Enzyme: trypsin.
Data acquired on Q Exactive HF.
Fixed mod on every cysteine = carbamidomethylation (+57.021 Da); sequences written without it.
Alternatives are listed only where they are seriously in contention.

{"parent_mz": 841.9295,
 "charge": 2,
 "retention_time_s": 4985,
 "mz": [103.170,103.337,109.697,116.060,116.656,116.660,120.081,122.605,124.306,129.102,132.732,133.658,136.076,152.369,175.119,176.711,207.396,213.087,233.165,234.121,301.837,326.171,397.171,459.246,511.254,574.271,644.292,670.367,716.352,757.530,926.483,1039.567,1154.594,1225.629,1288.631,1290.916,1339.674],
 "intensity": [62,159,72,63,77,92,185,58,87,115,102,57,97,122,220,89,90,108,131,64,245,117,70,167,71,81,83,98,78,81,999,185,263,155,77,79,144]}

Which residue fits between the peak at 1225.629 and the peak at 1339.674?
The gap comes to 114.045. The residue that fits is asparagine (N), residue mass 114.043.

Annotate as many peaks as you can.
175.119 is y1, 459.246 is y3, 574.271 is y4, 716.352 is y6, 926.483 is y8, 1039.567 is y9, 1154.594 is y10, 1225.629 is y11, 1339.674 is y12, 644.292 is b6, 213.087 is b2-18, 326.171 is b3-18, 511.254 is b5-18, 120.081 is immonium F

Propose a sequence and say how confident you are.
ETLNADIPLAADHFR - 99%